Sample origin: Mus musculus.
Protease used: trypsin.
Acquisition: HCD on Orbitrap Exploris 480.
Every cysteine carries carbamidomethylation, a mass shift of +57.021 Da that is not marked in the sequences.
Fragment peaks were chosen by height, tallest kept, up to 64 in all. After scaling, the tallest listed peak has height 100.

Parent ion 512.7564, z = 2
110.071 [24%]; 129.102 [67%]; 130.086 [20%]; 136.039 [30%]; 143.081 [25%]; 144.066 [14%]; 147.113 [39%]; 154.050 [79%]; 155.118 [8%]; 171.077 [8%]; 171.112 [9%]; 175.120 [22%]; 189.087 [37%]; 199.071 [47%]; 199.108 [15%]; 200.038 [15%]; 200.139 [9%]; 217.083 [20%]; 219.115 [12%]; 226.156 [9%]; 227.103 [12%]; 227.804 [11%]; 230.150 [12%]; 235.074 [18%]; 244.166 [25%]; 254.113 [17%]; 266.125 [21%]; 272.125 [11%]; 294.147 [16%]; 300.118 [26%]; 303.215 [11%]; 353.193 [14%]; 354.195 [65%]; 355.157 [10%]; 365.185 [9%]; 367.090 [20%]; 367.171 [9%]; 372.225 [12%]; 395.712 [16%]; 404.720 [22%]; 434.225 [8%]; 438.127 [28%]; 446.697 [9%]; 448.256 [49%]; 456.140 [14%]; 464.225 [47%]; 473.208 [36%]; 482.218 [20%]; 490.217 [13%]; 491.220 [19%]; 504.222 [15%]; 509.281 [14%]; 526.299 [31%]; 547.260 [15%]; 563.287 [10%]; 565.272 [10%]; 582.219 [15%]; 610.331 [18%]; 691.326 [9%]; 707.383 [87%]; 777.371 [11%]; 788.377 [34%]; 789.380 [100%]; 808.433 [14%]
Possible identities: {"DTTPTHQPK": "firm"}
Elemental formula: C43H69N13O16
Intensity explained: 42%
Fragment assignments: imm. H at 110.071, y1-18 at 129.102, y1-17 at 130.086, y1 at 147.113, a2 at 189.087, b2-18 at 199.071, b2 at 217.083, y2-18 at 226.156, y2 at 244.166, b3-18 at 300.118, y6(2+) at 354.195, internal-THQ at 367.171, y3 at 372.225, y7-18(2+) at 395.712, y7(2+) at 404.720, internal-PTHQ at 464.225, y4 at 509.281, y5 at 610.331, y6 at 707.383, y7 at 808.433